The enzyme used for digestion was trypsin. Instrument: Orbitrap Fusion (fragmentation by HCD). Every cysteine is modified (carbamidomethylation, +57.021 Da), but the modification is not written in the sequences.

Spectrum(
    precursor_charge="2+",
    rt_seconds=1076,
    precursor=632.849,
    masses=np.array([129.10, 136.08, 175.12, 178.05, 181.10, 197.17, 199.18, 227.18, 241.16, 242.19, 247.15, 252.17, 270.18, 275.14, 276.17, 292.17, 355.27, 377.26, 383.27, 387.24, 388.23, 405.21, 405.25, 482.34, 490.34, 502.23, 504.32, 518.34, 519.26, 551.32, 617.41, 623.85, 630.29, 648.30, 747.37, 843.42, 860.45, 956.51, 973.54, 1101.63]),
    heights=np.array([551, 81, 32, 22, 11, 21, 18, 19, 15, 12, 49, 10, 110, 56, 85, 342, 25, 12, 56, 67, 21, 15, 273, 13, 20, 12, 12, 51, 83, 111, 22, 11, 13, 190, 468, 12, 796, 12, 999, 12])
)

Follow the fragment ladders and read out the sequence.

Precursor (2+) at m/z 632.849: neutral mass 1263.683 Da.

y ions, from the C-terminus, starting at water plus a proton (19.018):
y1 175.12: +156.10 = R
y2 276.17: +101.05 = T
y3 405.21: +129.04 = E
y4 519.26: +114.05 = N
y5 648.30: +129.04 = E
y6 747.37: +99.07 = V
y7 860.45: +113.08 = L/I
y8 973.54: +113.09 = L/I
y9 1101.63: +128.09 = K
Spacing between the final y ion and MH+: 163.06 = Y

b ions, from the N-terminus, starting at a proton (1.007):
b2 292.17: +291.16 = perhaps K + Y (order unknown)
b3 405.25: +113.08 = L/I
b4 518.34: +113.09 = L/I
b5 617.41: +99.07 = V

Peptide matched to the spectrum: YKIIVENETR, computed mass 1263.682 Da. The mass differences alone cannot distinguish L from I.

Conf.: 99%
Assignments: 175.12 (y1) | 276.17 (y2) | 405.21 (y3) | 519.26 (y4) | 648.30 (y5) | 747.37 (y6) | 860.45 (y7) | 973.54 (y8) | 1101.63 (y9) | 551.32 (y9++) | 292.17 (b2) | 405.25 (b3) | 518.34 (b4) | 617.41 (b5) | 502.23 (y4-NH3) | 630.29 (y5-H2O) | 843.42 (y7-NH3) | 956.51 (y8-NH3) | 275.14 (b2-NH3) | 387.24 (b3-H2O) | 388.23 (b3-NH3) | 377.26 (a3) | 490.34 (a4) | 623.85 (p-H2O++) | 199.18 (internal II-CO) | 227.18 (internal II) | 242.19 (internal KI) | 355.27 (internal KII) | 136.08 (immonium Y)